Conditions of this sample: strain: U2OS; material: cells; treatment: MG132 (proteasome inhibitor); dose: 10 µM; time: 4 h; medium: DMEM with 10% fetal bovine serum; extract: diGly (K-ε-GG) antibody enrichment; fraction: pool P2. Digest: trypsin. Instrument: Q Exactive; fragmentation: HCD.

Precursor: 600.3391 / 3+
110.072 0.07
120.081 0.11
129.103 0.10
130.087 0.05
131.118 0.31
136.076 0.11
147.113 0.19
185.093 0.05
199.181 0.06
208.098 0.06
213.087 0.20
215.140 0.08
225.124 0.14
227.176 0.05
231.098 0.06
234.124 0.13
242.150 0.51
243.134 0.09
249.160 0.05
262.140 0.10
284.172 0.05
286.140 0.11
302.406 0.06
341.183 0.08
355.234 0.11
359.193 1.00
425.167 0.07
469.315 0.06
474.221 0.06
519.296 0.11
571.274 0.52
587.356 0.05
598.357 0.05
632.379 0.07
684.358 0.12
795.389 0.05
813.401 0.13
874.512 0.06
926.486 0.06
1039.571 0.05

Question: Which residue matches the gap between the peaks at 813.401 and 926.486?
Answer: gap=113.085; residue=leucine or isoleucine (L/I); residue mass=113.084

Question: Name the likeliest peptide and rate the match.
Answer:
  LQLYK(gg)LLEIPDPDK 99%

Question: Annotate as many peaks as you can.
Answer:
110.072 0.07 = ?
120.081 0.11 = ?
129.103 0.10 = y1-H2O
130.087 0.05 = y1-NH3
131.118 0.31 = ?
136.076 0.11 = immonium Y
147.113 0.19 = y1
185.093 0.05 = internal-PD-CO
199.181 0.06 = internal-LL-CO
208.098 0.06 = ?
213.087 0.20 = internal-PD
215.140 0.08 = internal-LE-CO
225.124 0.14 = b2-NH3
227.176 0.05 = internal-LL
231.098 0.06 = ?
234.124 0.13 = ?
242.150 0.51 = b2
243.134 0.09 = internal-LE
249.160 0.05 = ?
262.140 0.10 = y2
284.172 0.05 = ?
286.140 0.11 = y5^2+
302.406 0.06 = ?
341.183 0.08 = y3-H2O
355.234 0.11 = b3
359.193 1.00 = y3
425.167 0.07 = internal-PDPD
469.315 0.06 = internal-K(gg)LL
474.221 0.06 = y4
519.296 0.11 = internal-LYK(gg)
571.274 0.52 = y5
587.356 0.05 = ?
598.357 0.05 = internal-K(gg)LLE
632.379 0.07 = internal-LYK(gg)L
684.358 0.12 = y6
795.389 0.05 = y7-H2O
813.401 0.13 = y7
874.512 0.06 = ?
926.486 0.06 = y8
1039.571 0.05 = y9